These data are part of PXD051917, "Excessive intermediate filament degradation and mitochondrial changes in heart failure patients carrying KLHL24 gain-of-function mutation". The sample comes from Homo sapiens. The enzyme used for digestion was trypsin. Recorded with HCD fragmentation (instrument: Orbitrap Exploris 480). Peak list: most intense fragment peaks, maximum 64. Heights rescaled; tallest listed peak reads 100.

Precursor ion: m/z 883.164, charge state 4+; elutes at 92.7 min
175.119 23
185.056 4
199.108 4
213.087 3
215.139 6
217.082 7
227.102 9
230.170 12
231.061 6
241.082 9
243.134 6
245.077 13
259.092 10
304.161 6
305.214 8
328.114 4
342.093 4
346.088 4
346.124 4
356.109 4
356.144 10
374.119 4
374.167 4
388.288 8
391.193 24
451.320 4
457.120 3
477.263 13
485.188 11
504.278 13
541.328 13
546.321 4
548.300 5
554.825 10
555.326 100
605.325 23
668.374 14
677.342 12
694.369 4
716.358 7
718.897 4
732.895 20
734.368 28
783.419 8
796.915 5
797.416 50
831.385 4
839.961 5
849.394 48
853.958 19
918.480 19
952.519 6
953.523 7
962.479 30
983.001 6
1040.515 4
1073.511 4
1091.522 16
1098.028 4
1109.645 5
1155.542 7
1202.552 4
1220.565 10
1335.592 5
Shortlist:
#1 [TMTpro]-GDAEK[TMTpro]PEEELEEDDDEELDETLSER [confident]
Modified residues: a TMTpro tag on the N-terminus and a TMTpro tag on K5
Calculated monoisotopic mass: 3528.6248 Da
Species: Homo sapiens
Order taken from the database: G1-D2, P6-E7
Fragment annotation: 175.119: y1 | 199.108: internal-PE-CO | 215.139: internal-TL | 217.082: internal-SE | 227.102: internal-PE | 231.061: internal-DD | 241.082: internal-EE-H2O | 243.134: internal-EL | 245.077: internal-ED | 259.092: internal-EE | 304.161: y2 | 305.214: cleaved tag | 328.114: internal-DET-H2O | 346.088: internal-DDD | 346.124: internal-DET | 356.109: internal-EED-H2O | 356.144: internal-PEE | 374.119: internal-EED | 374.167: y3-NH3 | 391.193: y3 | 477.263: b2 | 485.188: internal-PEEE | 504.278: y4 | 546.321: b5-H2O++ | 548.300: b3 | 555.326: b5++ | 605.325: y5 | 668.374: b7++ | 677.342: b4 | 716.358: y6-H2O | 732.895: b8++ | 734.368: y6 | 797.416: b9++ | 831.385: y7-H2O | 849.394: y7 | 853.958: b10++ | 918.480: b11++ | 962.479: y8 | 983.001: b12++ | 1040.515: b13++ | 1073.511: y9-H2O | 1091.522: y9 | 1098.028: b14++ | 1109.645: b5 | 1155.542: b15++ | 1202.552: y10-H2O | 1220.565: y10 | 1335.592: y11